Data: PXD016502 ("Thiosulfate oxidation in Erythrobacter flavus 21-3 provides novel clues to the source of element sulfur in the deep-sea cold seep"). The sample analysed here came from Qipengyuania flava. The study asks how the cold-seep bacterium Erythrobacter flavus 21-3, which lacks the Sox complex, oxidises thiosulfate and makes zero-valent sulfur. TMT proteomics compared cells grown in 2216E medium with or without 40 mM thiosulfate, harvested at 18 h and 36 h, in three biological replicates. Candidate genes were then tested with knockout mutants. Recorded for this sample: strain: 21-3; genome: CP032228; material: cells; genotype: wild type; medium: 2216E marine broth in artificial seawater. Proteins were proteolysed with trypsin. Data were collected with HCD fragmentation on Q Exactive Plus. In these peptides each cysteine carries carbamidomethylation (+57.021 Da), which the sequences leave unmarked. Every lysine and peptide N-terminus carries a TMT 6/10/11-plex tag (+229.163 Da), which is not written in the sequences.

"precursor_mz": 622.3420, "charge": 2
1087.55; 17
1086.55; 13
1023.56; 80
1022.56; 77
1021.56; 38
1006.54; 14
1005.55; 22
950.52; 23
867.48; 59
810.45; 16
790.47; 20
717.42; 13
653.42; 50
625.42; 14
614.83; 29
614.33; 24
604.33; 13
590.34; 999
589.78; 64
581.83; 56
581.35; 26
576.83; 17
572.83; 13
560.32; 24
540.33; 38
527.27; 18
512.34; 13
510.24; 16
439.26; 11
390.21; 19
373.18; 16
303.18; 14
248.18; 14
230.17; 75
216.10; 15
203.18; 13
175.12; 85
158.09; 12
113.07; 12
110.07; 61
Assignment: M(+15.99)GGLIHSQR [99%]
Mods: oxidation on M1
Formula: C49[13C]4H91N16[15N]O15S
Monoisotopic mass: 1242.6706 Da
Intensity explained: 71%
Backbone bonds with an ion: 7 of 8
Measured neutral mass: 1242.669 Da
What each peak is:
prec-CH4SO++ 590.34
y1 175.12
whole tag 230.17
imm H 110.07
y8 867.48
b5-CH4SO 653.42
b4-CH4SO 540.33
b6-CH4SO 790.47
y3 390.21
y4 527.27
y4-NH3 510.24
y3-NH3 373.18
y7 810.45
y2 303.18
b4 604.33
b5 717.42
y1-NH3 158.09